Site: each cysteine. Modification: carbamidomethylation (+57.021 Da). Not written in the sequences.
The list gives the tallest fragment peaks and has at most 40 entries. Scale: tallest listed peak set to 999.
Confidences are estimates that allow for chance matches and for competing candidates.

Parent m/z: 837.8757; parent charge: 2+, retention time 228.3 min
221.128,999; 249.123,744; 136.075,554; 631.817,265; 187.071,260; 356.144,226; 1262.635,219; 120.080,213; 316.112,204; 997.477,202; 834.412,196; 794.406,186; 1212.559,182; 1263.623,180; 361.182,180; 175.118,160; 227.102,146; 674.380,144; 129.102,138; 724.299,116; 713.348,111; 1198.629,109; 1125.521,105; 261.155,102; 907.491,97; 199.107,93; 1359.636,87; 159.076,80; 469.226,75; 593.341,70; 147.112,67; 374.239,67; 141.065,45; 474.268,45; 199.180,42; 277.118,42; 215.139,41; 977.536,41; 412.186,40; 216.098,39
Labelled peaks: 175.118 (y(1)), 361.182 (y(3)), 474.268 (y(4)), 674.380 (y(6)), 834.412 (y(7)), 997.477 (y(8)), 1125.521 (y(9)), 1212.559 (y(10)), 1359.636 (y(11)), 187.071 (b(2)), 316.112 (b(3)), 159.076 (a(2)), 120.080 (imm F), 136.075 (imm Y)
Call: ADEFSQYCSILGER - near certain, 99%
PTMs: only the fixed ones; Calculated mass: 1673.7355 Da; Precursor mass error: +0.8 ppm; Explained intensity: 38%; Backbone bonds with an ion: 10 of 13
Likely co-fragmented peptide: TFYPEEISSM[+15.9949]VLNK/2 at m/z 837.41, with 147.112 (y(1)), 249.123 (b(2)), 261.155 (y(2)), 374.239 (y(3)), 412.186 (b(3)), 794.406 (y(7)), 907.491 (y(8))

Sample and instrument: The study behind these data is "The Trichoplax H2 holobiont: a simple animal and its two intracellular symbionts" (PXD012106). Sample species: Trichoplax sp. H2. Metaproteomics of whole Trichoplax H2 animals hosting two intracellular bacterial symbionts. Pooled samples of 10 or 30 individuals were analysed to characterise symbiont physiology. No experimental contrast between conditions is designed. Conditions of this sample: material: whole animals. Proteins were proteolysed with trypsin. Peptides were fragmented with HCD and the spectra were recorded on Q Exactive.